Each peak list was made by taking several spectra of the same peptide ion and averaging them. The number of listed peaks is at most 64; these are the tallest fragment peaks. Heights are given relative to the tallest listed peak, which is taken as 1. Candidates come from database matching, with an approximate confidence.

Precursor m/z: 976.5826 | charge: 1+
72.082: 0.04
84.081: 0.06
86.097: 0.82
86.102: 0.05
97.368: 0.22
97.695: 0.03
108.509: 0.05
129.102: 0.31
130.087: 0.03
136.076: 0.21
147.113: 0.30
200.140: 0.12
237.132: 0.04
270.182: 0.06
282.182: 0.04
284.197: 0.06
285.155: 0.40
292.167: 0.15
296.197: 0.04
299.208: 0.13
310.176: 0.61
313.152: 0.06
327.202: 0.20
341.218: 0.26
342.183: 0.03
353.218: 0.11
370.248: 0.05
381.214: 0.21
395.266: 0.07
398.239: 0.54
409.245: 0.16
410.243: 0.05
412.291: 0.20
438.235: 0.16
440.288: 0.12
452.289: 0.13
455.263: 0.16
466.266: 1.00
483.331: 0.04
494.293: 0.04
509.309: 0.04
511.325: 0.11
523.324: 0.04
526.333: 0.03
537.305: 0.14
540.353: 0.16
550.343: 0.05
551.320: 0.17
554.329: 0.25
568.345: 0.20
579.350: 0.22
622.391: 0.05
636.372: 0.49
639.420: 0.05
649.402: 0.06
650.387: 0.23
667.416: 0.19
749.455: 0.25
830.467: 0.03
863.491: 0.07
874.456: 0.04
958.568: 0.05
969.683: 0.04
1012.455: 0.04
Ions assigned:
y1 +K: 147.113
y2 +Y: 310.176
y3 +V: 409.245
y4 +G: 466.266
y5 +I: 579.350
y6 +G: 636.372
y7 +L: 749.455
y8 +N: 863.491
b3 +INL: 341.218
b4 +G: 398.239
b5 +I: 511.325
b6 +G: 568.345
b7 +V: 667.416
y1-H2O: 129.102
y2-H2O: 292.167
b4-NH3: 381.214
b5-NH3: 494.293
b6-NH3: 551.320
b7-H2O: 649.402
b7-NH3: 650.387
a2: 200.140
a4: 370.248
a5: 483.331
a6: 540.353
a7: 639.420
precursor-H2O: 958.568
internal IGV: 270.182
internal LGI: 284.197
internal NLG: 285.155
internal GIGV: 327.202
imm V: 72.082
imm K-NH3: 84.081
imm L/I: 86.097
imm Y: 136.076
y3 M+1: 410.243
Sequence: INLGIGVYK
Match confidence: very strong, 99%
Modified residues: none
Calculated monoisotopic mass: 975.5753 Da
Matched intensity: 77%
Source protein: Aspartate aminotransferase (aspC, P00509)
Protein positions: 29-37

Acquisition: The sample under study is from Escherichia coli. Method used for fragmentation: HCD.